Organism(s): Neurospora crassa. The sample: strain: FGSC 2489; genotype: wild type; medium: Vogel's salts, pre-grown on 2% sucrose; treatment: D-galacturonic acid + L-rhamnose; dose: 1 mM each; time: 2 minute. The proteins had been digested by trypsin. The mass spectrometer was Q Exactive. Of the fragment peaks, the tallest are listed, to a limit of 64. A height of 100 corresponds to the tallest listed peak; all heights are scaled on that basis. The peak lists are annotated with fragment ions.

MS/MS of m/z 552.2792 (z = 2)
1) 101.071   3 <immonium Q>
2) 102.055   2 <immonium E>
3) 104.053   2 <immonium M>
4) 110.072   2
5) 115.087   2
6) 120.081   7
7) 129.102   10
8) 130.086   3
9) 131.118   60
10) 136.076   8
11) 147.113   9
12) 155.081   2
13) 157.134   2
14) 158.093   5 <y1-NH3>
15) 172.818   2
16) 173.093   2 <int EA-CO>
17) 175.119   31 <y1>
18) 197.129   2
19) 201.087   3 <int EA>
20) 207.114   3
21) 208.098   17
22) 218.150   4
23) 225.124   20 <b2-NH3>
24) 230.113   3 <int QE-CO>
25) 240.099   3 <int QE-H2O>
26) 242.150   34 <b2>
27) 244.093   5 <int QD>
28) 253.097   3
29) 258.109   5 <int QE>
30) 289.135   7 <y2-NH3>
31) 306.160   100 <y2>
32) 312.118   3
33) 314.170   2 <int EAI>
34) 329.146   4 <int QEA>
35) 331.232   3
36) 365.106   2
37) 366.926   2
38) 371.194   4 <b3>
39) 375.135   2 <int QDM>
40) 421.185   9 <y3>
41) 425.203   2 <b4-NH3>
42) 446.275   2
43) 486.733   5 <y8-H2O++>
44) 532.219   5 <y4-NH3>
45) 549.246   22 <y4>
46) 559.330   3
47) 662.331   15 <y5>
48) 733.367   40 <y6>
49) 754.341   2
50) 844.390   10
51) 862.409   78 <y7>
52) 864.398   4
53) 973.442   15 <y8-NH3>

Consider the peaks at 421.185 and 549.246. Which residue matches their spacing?
With a residue mass of 128.059, glutamine (Q) matches the gap of 128.061.

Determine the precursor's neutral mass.
1102.544 Da, found by subtracting 1.00728 from the m/z and multiplying the difference by 2.

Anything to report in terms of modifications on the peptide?
No reportable modification.

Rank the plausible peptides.
LQEAIQDMR, 0.99